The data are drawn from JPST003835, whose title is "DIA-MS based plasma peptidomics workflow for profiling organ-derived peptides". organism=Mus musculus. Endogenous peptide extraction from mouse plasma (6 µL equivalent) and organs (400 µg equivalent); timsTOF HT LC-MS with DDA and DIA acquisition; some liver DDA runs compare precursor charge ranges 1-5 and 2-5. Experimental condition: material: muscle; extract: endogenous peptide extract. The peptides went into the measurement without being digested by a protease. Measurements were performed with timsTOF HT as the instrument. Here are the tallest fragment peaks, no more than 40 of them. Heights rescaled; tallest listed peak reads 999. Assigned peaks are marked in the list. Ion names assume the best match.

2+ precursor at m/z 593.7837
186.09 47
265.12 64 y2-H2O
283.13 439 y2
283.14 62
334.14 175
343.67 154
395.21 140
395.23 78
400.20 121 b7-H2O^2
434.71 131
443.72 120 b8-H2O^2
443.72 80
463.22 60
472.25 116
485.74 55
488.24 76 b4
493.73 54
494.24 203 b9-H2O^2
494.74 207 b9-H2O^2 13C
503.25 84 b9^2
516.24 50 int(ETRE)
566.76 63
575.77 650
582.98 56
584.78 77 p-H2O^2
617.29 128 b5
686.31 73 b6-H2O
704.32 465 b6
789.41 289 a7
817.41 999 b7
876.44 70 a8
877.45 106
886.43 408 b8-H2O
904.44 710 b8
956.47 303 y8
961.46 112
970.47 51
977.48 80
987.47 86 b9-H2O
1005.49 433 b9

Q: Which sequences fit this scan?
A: TETRESLSTY (firm)

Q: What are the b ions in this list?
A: b4, b5, b6, b7, b8 and b9.

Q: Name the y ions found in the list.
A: y2 and y8.

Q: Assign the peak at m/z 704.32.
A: The peak at m/z 704.32 is assigned to b6, which represents the first 6 residues (TETRES), charge 1+.

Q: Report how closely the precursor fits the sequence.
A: The theoretical value, m/z 593.7829, yields a relative error of +1.3 ppm.